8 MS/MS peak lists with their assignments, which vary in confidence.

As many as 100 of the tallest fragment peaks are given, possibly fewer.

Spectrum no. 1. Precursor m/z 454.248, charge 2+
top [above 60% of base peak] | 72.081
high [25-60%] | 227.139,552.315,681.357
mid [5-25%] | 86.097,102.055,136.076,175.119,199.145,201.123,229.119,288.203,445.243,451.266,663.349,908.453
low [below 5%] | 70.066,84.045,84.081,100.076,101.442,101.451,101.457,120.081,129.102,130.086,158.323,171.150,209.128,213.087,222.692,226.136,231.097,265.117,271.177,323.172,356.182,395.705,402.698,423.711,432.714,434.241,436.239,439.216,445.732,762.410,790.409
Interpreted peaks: {"y1 +R": 175.119, "y2 +I": 288.203, "y3 +Y": 451.266, "y4 +T": 552.315, "y5 +E": 681.357, "b2 +[+27.9949]-VV": 227.139, "b3 +E": 356.182, "y2-17": 271.177, "y3-17": 434.241, "y5-18": 663.349, "y6-18": 762.410, "b2-18": 209.128, "b4-18": 439.216, "a1": 100.076, "a2": 199.145, "parent-18^2": 445.243, "parent-17^2": 445.732, "internal-VE-28": 201.123, "internal-ET-18": 213.087, "internal-VE": 229.119, "internal-ET": 231.097, "internal-TY": 265.117, "imm. V": 72.081, "imm. E-18": 84.045, "imm. L/I": 86.097, "imm. E": 102.055, "imm. Y": 136.076}
Leading candidate: [+27.9949]-VVETYIR - 0.85
Mods: formylation on the N-terminus
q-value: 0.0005
Precursor neutral mass: 906.481 Da

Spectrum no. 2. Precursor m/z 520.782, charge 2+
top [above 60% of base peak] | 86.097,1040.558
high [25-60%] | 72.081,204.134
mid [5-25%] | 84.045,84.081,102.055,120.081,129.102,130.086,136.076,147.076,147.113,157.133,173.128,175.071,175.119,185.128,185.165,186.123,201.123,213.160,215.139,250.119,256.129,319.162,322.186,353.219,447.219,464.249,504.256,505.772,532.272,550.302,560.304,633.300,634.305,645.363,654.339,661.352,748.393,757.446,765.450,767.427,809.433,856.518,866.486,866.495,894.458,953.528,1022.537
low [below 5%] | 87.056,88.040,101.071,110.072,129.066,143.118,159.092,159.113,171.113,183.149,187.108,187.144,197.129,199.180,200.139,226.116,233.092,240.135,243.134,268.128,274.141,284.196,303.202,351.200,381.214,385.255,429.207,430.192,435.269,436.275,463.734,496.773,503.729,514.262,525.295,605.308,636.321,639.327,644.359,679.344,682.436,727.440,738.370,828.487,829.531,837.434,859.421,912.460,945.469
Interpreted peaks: {"y1 +K": 147.113, "y2 +G": 204.134, "y3 +V": 303.202, "y6 +E[+21.9819]SI": 654.339, "y7 +L": 767.427, "y8 +V": 866.495, "y9 +S": 953.528, "b2 +SS": 175.071, "b3 +V": 274.141, "b7": 738.370, "b8 +V": 837.434, "b9 +G": 894.458, "y1-18": 129.102, "y1-17": 130.086, "y2-18": 186.123, "y2-17": 187.108, "y6-17^2": 319.162, "b3-18": 256.129, "a2": 147.076, "a8": 809.433, "parent": 1040.558, "imm. V": 72.081, "imm. K-17": 84.081, "imm. L/I": 86.097}
Leading candidate: SSVLESIVGK with a sodium ion in place of a proton (+21.982 Da) (unlocalised) - 0.90
Precursor neutral mass: 1039.549 Da

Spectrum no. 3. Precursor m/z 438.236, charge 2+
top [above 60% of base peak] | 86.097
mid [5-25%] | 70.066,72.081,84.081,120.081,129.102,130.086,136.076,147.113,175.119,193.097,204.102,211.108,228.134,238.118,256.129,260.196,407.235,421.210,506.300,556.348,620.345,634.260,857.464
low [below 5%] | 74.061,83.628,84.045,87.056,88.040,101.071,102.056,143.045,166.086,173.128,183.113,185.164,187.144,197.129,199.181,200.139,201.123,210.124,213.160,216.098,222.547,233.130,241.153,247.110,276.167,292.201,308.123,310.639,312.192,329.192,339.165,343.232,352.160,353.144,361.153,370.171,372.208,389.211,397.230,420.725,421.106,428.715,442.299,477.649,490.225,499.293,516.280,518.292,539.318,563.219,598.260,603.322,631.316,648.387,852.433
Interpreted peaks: {"y1 +K": 147.113, "y2 +L": 260.196, "y3 +M[+15.9949]": 407.235, "y4 +V": 506.300, "y5 +N": 620.345, "b1 +[+27.9949]-N": 143.045, "b2 +L": 256.129, "b3 +N": 370.171, "y1-18": 129.102, "y1-17": 130.086, "y3-64": 343.232, "y4-64": 442.299, "y5-64": 556.348, "y5-17": 603.322, "b2-18": 238.118, "b3-18": 352.160, "b3-17": 353.144, "b5-18": 598.260, "a2": 228.134, "internal-VM[+15.9949]": 247.110, "internal-NVM[+15.9949]": 361.153, "imm. V": 72.081, "imm. K-17": 84.081, "imm. L/I": 86.097, "imm. N": 87.056}
Leading candidate: [+27.9949]-NLNVM[+15.9949]LK - 0.85
Mods: formylation on the N-terminus and oxidation on M5
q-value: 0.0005
Precursor neutral mass: 874.457 Da

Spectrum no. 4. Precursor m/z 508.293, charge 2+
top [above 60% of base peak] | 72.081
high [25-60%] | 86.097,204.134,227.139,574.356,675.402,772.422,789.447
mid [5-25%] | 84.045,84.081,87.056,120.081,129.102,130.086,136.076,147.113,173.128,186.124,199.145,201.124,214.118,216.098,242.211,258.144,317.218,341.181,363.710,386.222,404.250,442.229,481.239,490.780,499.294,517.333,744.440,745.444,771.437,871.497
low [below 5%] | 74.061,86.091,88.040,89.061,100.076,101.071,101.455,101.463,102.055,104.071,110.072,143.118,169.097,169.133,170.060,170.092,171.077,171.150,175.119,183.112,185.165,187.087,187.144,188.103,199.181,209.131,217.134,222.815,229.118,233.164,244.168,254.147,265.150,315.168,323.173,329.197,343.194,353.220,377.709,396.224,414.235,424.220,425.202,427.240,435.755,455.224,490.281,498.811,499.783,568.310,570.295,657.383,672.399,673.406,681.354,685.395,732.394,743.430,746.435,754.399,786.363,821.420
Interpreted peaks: {"y1 +K": 147.113, "y2 +G": 204.134, "y3 +I": 317.218, "y4 +S": 404.250, "y5 +L": 517.333, "y6 +G": 574.356, "y7 +T": 675.402, "y8 +N": 789.447, "b2 +[+27.9949]-VV": 227.139, "b3 +N": 341.181, "b4 +T": 442.229, "y1-18": 129.102, "y1-17": 130.086, "y2-18": 186.124, "y7-18^2": 329.197, "y8-18": 771.437, "y8-17": 772.422, "y8-18^2": 386.222, "y9-18^2": 435.755, "b2-18": 209.131, "b3-18": 323.173, "b4-18": 424.220, "b4-17": 425.202, "b5-18": 481.239, "b7-18": 681.354, "a1": 100.076, "a2": 199.145, "a4": 414.235, "parent-17^2": 499.783, "internal-LS-28": 173.128, "internal-LS-18": 183.112, "internal-NT-28": 188.103, "internal-LS": 201.124, "internal-VN": 214.118, "internal-NT": 216.098, "internal-GLS": 258.144, "internal-VNT": 315.168, "imm. V": 72.081, "imm. T": 74.061, "imm. K-17": 84.081, "imm. L/I": 86.097, "imm. N": 87.056}
Leading candidate: [+27.9949]-VVNTGLSIGK - 0.85
Mods: formylation on the N-terminus
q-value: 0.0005
Precursor neutral mass: 1014.571 Da

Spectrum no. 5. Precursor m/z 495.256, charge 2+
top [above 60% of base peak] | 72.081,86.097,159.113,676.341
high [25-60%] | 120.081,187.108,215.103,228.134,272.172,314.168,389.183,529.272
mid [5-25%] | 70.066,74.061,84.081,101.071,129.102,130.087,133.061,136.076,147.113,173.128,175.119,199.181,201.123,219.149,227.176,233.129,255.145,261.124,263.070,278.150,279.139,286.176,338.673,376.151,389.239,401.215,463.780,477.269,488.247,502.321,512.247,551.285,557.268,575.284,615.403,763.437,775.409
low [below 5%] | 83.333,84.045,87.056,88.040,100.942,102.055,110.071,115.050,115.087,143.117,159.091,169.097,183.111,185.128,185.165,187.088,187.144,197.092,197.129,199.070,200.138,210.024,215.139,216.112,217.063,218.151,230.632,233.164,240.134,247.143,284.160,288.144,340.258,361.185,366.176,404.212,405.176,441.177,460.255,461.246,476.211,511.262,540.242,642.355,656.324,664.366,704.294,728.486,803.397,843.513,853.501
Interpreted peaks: {"y1 +R": 175.119, "y2 +P": 272.172, "y3 +E": 401.215, "y4 +Q": 529.272, "y5 +F": 676.341, "y5^2": 338.673, "y6 +V": 775.409, "b2 +[+27.9949]-SV": 215.103, "b3 +V": 314.168, "y2-17": 255.145, "y4-18": 511.262, "y4-17": 512.247, "b2-18": 197.092, "a1": 88.040, "a2": 187.108, "a3": 286.176, "internal-VF-28": 219.149, "internal-VF": 247.143, "internal-FQE": 405.176, "imm. P": 70.066, "imm. V": 72.081, "imm. E-18": 84.045, "imm. Q": 101.071, "imm. E": 102.055, "imm. F": 120.081}
Leading candidate: [+27.9949]-SVVFQEPR - 0.85; or S[+27.9949]VVFQEPR - 0.05
Too few site-determining ions to place the modification firmly.
Mods: formylation on the N-terminus
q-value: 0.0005
Precursor neutral mass: 988.497 Da

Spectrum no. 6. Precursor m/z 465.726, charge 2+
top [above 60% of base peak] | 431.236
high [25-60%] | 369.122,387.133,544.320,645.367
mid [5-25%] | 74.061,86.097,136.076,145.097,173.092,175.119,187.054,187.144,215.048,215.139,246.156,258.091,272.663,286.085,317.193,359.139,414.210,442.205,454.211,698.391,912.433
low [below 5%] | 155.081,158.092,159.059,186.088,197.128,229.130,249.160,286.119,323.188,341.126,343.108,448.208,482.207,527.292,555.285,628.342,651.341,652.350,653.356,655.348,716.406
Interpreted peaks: {"y1 +R": 175.119, "y2 +A": 246.156, "y3 +A": 317.193, "y4 +N": 431.236, "y5 +L": 544.320, "y5^2": 272.663, "y6 +T": 645.367, "y6^2": 323.188, "y7 +A": 716.406, "b2 +C[+39.9949]A": 215.048, "b3 +A": 286.085, "b4 +T": 387.133, "y1-17": 158.092, "y2-17": 229.130, "y4-17": 414.210, "y5-17": 527.292, "y6-17": 628.342, "y7-18": 698.391, "b4-18": 369.122, "b5-18": 482.207, "a2": 187.054, "a3": 258.091, "a4": 359.139, "internal-AT-28": 145.097, "internal-AT-18": 155.081, "internal-AT": 173.092, "internal-NA": 186.088, "internal-TL-28": 187.144, "internal-TL-18": 197.128, "internal-TL": 215.139, "imm. T": 74.061, "imm. L/I": 86.097}
Leading candidate: C[+39.9949]AATLNAAR - 0.75
Precursor neutral mass: 929.437 Da

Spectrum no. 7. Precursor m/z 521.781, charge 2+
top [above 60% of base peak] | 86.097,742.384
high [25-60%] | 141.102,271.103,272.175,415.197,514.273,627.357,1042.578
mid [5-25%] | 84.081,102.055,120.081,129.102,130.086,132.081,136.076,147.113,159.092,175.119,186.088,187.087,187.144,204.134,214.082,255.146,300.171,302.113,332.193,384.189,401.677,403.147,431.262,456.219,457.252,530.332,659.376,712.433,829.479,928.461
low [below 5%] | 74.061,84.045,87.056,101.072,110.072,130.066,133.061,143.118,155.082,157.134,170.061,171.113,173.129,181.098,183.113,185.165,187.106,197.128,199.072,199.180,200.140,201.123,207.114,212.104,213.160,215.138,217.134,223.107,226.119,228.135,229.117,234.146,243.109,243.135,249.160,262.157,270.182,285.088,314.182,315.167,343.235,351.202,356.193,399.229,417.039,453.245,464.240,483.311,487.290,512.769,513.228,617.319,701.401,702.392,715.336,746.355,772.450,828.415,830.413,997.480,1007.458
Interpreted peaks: {"y1 +K": 147.113, "y2 +G": 204.134, "y3 +Q": 332.193, "y4 +V": 431.262, "y5 +V": 530.332, "y6 +E": 659.376, "y7 +L": 772.450, "y8 +G": 829.479, "b3 +[+27.9949]-GGA": 214.082, "b4 +G": 271.103, "b5 +L": 384.189, "b6 +E": 513.228, "y1-18": 129.102, "y1-17": 130.086, "y2-17": 187.106, "y3-18": 314.182, "y3-17": 315.167, "a3": 186.088, "a4": 243.109, "a5": 356.193, "parent-18^2": 512.769, "imm. E-18": 84.045, "imm. K-17": 84.081, "imm. L/I": 86.097, "imm. Q": 101.072, "imm. E": 102.055}
Leading candidate: [+27.9949]-GGAGLEVVQGK - 0.85
Mods: formylation on the N-terminus
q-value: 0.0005
Precursor neutral mass: 1041.547 Da

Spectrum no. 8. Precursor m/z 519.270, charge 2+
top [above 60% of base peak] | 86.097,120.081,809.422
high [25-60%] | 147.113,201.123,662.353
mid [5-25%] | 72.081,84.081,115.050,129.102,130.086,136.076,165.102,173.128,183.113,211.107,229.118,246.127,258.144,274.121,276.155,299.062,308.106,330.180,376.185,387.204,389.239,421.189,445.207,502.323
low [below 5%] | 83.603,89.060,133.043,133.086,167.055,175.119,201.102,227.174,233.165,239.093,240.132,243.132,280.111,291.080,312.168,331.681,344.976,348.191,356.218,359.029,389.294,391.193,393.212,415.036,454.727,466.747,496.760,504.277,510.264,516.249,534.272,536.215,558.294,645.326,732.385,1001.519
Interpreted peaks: {"y1 +K": 147.113, "y2 +E": 276.155, "y3 +I": 389.239, "y4 +I": 502.323, "y5 +C[+57.0215]": 662.353, "y5^2": 331.681, "y6 +F": 809.422, "b2 +[+27.9949]-SI": 229.118, "b3 +F": 376.185, "b4 +C[+57.0215]": 536.215, "y1-18": 129.102, "y1-17": 130.086, "y2-18": 258.144, "y5-17": 645.326, "b2-18": 211.107, "a2": 201.123, "a3": 348.191, "parent-18^2": 510.264, "internal-II": 227.174, "internal-IE": 243.132, "internal-C[+57.0215]I-28": 246.127, "internal-C[+57.0215]I": 274.121, "internal-FC[+57.0215]-28": 280.111, "internal-FC[+57.0215]": 308.106, "internal-IIE": 356.218, "internal-C[+57.0215]II": 387.204, "internal-IFC[+57.0215]": 421.189, "internal-C[+57.0215]IIE": 516.249, "internal-IFC[+57.0215]I": 534.272, "imm. K-17": 84.081, "imm. L/I": 86.097, "imm. F": 120.081, "imm. C(cam)": 133.043}
Leading candidate: [+27.9949]-SIFC[+57.0215]IIEK - 0.85
Mods: formylation on the N-terminus and carbamidomethylation on C4
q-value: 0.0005
Precursor neutral mass: 1036.525 Da

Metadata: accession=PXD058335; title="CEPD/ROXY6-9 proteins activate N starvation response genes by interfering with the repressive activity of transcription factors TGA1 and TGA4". The specimen is from Arabidopsis thaliana. Proteolysis was carried out with trypsin. Note that the instrument was Q Exactive HF. These are deconvoluted peaks, so an ion of higher charge, the precursor included, can appear at its 1+ m/z.